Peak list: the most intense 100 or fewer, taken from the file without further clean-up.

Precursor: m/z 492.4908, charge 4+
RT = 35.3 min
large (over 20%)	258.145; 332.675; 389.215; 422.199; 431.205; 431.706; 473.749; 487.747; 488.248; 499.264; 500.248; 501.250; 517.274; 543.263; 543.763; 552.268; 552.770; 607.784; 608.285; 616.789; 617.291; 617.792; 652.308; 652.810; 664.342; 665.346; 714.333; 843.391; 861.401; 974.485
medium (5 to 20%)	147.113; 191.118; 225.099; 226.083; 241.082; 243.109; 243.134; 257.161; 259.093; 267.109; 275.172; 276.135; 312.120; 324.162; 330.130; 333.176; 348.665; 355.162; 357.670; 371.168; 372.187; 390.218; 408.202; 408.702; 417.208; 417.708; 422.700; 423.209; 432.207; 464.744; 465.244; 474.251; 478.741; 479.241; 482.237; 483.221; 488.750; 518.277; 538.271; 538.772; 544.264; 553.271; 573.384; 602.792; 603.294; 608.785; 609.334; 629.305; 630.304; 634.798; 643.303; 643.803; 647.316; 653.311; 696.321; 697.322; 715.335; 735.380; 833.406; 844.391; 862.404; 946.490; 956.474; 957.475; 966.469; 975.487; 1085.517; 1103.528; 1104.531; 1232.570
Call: EHRYQFIEEAFQNQK 0.50; alternatively EHRYQFLEEAFQNQK 0.50
Leucine and isoleucine cannot be told apart here.
Labelled peaks for the first candidate: 147.11 -> y1 | 241.08 -> int EE-H2O | 243.11 -> int QN | 243.13 -> int IE | 257.16 -> y2-H2O | 258.15 -> y2-NH3 | 259.09 -> int EE | 267.11 -> b2 | 275.17 -> y2 | 276.14 -> int QF | 312.12 -> int EEA-H2O | 324.16 -> y5-NH3++ | 330.13 -> int EEA | 332.68 -> y5++ | 333.18 -> y5++ 13C | 348.67 -> b5-H2O++ | 357.67 -> b5++ | 371.17 -> int QNQ | 372.19 -> y3-NH3 | 389.22 -> y3 | 390.22 -> y3 13C | 422.20 -> b6-H2O++ | 422.70 -> b6-H2O++ 13C | 423.21 -> b3 | 431.21 -> b6++ | 431.71 -> b6++ 13C | 432.21 -> b6++ 13C2 | 478.74 -> b7-H2O++ | 479.24 -> b7-H2O++ 13C | 487.75 -> b7++ | 488.25 -> b7++ 13C | 488.75 -> b7++ 13C2 | 499.26 -> y4-H2O | 500.25 -> y4-NH3 | 501.25 -> y4-NH3 13C | 517.27 -> y4 | 518.28 -> y4 13C | 543.26 -> b8-H2O++ | 543.76 -> b8-H2O++ 13C | 544.26 -> b8-H2O++ 13C2 | 552.27 -> b8++ | 552.77 -> b8++ 13C | 553.27 -> b8++ 13C2 | 607.78 -> b9-H2O++ | 608.29 -> b9-H2O++ 13C | 608.79 -> b9-H2O++ 13C2 | 616.79 -> b9++ | 617.29 -> b9++ 13C | 617.79 -> b9++ 13C2 | 643.30 -> b10-H2O++ | 643.80 -> b10-H2O++ 13C | 647.32 -> y5-NH3 | 652.31 -> b10++ | 652.81 -> b10++ 13C | 653.31 -> b10++ 13C2 | 664.34 -> y5 | 665.35 -> y5 13C | 696.32 -> b5-H2O | 697.32 -> b5-H2O 13C | 714.33 -> b5 | 715.34 -> b5 13C | 735.38 -> y6 | 833.41 -> a6 | 843.39 -> b6-H2O | 844.39 -> b6-H2O 13C | 861.40 -> b6 | 862.40 -> b6 13C | 946.49 -> a7 | 956.47 -> b7-H2O | 957.48 -> b7-H2O 13C | 974.49 -> b7 | 975.49 -> b7 13C | 1085.52 -> b8-H2O | 1103.53 -> b8 | 1104.53 -> b8 13C | 1232.57 -> b9

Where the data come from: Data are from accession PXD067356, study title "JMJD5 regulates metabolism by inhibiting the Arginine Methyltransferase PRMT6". The study's record names Homo sapiens and Mus musculus. Sample details: genotype: JMJD5 catalytically dead mutant. Peptides were produced with trypsin as the protease. The fragmentation method was HCD, and the measurements were made on Orbitrap Fusion Lumos.